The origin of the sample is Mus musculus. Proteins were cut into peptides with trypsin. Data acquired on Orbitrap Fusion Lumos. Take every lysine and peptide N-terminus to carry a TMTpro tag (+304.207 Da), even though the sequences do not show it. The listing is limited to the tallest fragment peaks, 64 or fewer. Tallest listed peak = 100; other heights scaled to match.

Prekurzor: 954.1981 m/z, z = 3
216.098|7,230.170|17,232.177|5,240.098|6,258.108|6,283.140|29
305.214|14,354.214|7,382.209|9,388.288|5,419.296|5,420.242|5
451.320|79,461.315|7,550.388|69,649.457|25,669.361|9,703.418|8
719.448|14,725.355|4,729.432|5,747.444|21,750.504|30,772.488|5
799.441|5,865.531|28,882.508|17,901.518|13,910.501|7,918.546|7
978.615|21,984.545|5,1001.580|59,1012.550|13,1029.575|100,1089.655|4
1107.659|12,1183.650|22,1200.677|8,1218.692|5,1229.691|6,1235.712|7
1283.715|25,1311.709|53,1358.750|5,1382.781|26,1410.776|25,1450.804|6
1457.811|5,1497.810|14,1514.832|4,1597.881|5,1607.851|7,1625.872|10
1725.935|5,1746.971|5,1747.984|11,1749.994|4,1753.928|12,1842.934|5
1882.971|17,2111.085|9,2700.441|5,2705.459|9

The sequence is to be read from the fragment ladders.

Precursor: m/z 954.1981; charge: 3+; neutral mass: 2859.572 Da.

From a start of water plus a proton (19.018), the y ions read from the C-terminal end:
y1 451.320: +432.302 = K(+304.21)
y2 550.388: +99.068 = V
y3 649.457: +99.069 = V
y4 750.504: +101.047 = T
y5 865.531: +115.027 = D
y6 978.615: +113.084 = L/I
y7 1107.659: +129.044 = E
y8 1235.712: +128.053 = Q
y10 1450.804: +215.092 = a gap that fits N + T, or Q + S (order open)
Between the last y ion and the whole peptide (MH+): 1409.78 = a gap, not read here

The b series goes from the N-terminus, and its starting value is a proton (1.007):
b1 461.315: +460.308 = R with the terminal +304.21
b(n) 747.444: +286.129 = a gap, not read here
b(n) 901.518: +154.074 = a gap that fits G + P (order open)
b(n) 1029.575: +128.057 = Q
b(n) 1183.650: +154.075 = a gap that fits G + P (order open)
b(n) 1311.709: +128.059 = Q
b(n) 1410.776: +99.067 = V
b(n) 1497.810: +87.034 = S
b(n) 1625.872: +128.062 = Q
b(n) 1753.928: +128.056 = Q
b(n) 1882.971: +129.043 = E
b(n) 2111.085: +228.114 = a gap that fits D + L/I, or E + V (order open)

These singly charged ions give only part of the sequence: R<gap 286.129><gap 154.074>Q<gap 154.075>QVSQQELDTVVK. L is written for L/I.

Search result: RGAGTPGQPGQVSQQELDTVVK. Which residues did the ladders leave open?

GAGT weighs 286.128, for the gap of 286.129.
PG weighs 154.074, for the gap of 154.074.
PG weighs 154.074, for the gap of 154.075.
Whole peptide: calculated 2859.570 Da, measured 2859.572.

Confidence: 99%
Peak identities: 216.098 -> int SQ, 240.098 -> int QE-H2O, 258.108 -> int QE, 283.140 -> int PGQ, 305.214 -> whole tag, 382.209 -> int PGQV, 451.320 -> y1, 461.315 -> b1, 550.388 -> y2, 649.457 -> y3, 719.448 -> a5, 729.432 -> b5-H2O, 747.444 -> b5, 750.504 -> y4, 865.531 -> y5, 901.518 -> b7, 978.615 -> y6, 1001.580 -> a8, 1012.550 -> b8-NH3, 1029.575 -> b8, 1089.655 -> y7-H2O, 1107.659 -> y7, 1183.650 -> b10, 1218.692 -> y8-NH3, 1235.712 -> y8, 1283.715 -> a11, 1311.709 -> b11, 1382.781 -> a12, 1410.776 -> b12, 1450.804 -> y10, 1497.810 -> b13, 1597.881 -> a14, 1607.851 -> b14-H2O, 1625.872 -> b14, 1725.935 -> a15, 1753.928 -> b15, 1882.971 -> b16, 2111.085 -> b18